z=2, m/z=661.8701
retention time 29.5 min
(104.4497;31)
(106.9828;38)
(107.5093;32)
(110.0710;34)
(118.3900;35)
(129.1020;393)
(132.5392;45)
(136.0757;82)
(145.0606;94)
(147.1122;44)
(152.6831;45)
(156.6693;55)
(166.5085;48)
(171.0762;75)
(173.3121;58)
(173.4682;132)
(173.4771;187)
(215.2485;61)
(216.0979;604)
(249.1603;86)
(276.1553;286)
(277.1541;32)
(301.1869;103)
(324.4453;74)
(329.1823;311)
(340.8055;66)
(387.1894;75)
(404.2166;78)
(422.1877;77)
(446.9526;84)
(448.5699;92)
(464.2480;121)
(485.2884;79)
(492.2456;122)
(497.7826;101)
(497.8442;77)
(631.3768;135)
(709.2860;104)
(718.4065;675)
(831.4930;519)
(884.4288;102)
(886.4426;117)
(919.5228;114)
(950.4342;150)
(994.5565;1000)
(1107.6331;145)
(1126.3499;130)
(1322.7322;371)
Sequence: SGALYISKVQKE
Est. probability: 99%
PTMs: none | Mass error: +1.1 ppm | Share of listed intensity explained: 67% | Backbone bonds with an ion: 8 of 11 | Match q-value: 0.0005 | Protein: CD48 antigen (CD48, P09326) | Protein positions: 91-102
Peak assignments:
(104.4497;31) = n/a
(106.9828;38) = n/a
(107.5093;32) = n/a
(110.0710;34) = n/a
(118.3900;35) = n/a
(129.1020;393) = n/a
(132.5392;45) = n/a
(136.0757;82) = immonium Y
(145.0606;94) = b2
(147.1122;44) = n/a
(152.6831;45) = n/a
(156.6693;55) = n/a
(166.5085;48) = n/a
(171.0762;75) = n/a
(173.3121;58) = n/a
(173.4682;132) = n/a
(173.4771;187) = n/a
(215.2485;61) = n/a
(216.0979;604) = b3
(249.1603;86) = LY-CO internal
(276.1553;286) = y2
(277.1541;32) = LY internal
(301.1869;103) = a4
(324.4453;74) = n/a
(329.1823;311) = b4
(340.8055;66) = n/a
(387.1894;75) = y3-NH3
(404.2166;78) = y3
(422.1877;77) = n/a
(446.9526;84) = n/a
(448.5699;92) = n/a
(464.2480;121) = a5
(485.2884;79) = n/a
(492.2456;122) = b5
(497.7826;101) = y8++
(497.8442;77) = n/a
(631.3768;135) = y5
(709.2860;104) = n/a
(718.4065;675) = y6
(831.4930;519) = y7
(884.4288;102) = n/a
(886.4426;117) = n/a
(919.5228;114) = b9
(950.4342;150) = n/a
(994.5565;1000) = y8
(1107.6331;145) = y9
(1126.3499;130) = n/a
(1322.7322;371) = precursor

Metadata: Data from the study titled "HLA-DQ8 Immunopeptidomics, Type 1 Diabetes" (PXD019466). This one is from Homo sapiens. Sample conditions: material: B lymphoblastoid cells (EBV-transformed), HLA-DQ8 immunopurified peptides; extract: anti-HLA-DQ immunoaffinity, acid elution. The spectra come from peptides that were not subjected to protease digestion. The instrument used was Orbitrap Fusion.